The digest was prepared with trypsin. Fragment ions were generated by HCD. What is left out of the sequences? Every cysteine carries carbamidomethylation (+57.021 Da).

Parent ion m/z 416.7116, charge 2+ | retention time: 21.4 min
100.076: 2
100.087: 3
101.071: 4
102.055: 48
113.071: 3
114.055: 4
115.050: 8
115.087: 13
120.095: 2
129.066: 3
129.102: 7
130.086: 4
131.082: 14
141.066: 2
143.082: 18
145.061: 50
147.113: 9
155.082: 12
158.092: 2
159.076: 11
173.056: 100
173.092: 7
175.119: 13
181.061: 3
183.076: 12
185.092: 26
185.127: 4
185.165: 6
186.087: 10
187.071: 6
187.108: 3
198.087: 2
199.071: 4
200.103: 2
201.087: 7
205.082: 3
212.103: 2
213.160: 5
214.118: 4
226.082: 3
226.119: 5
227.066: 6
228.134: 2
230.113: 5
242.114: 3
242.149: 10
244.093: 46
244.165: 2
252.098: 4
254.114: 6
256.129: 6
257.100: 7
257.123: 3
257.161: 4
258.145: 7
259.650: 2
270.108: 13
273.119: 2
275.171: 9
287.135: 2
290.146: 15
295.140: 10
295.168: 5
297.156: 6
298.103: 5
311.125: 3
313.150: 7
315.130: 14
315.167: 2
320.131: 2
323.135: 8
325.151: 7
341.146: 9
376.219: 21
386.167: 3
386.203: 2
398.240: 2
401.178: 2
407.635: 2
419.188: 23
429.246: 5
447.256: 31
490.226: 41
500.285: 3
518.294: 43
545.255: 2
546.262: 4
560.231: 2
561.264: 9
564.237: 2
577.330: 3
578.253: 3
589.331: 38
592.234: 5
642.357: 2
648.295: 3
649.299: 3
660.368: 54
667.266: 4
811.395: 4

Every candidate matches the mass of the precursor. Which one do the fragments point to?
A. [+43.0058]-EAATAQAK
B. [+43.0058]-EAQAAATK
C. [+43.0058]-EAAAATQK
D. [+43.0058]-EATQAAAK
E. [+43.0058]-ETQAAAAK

Answer: C, [+43.0058]-EAAAATQK. Matched b and y ions per candidate: 9 for A, 6 for B, 13 for C, 6 for D and 3 for E.

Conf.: 99%
Peaks accounted for:
101.071,Q immonium
102.055,E immonium
115.087,int. AA-CO
129.102,y1-H2O
130.086,y1-NH3
143.082,int. AA
145.061,a1
147.113,y1
155.082,int. AT-H2O
173.056,b1
173.092,int. AT
212.103,int. TQ-H2O
214.118,int. AAA
226.082,b2-H2O
230.113,int. TQ
244.093,b2
257.161,y2-H2O
258.145,y2-NH3
259.650,y5^2
275.171,y2
287.135,a3
295.168,y6^2
315.130,b3
315.167,int. AAAT
376.219,y3
386.167,b4
429.246,y4-H2O
447.256,y4
500.285,y5-H2O
518.294,y5
589.331,y6
642.357,y7-H2O
660.368,y7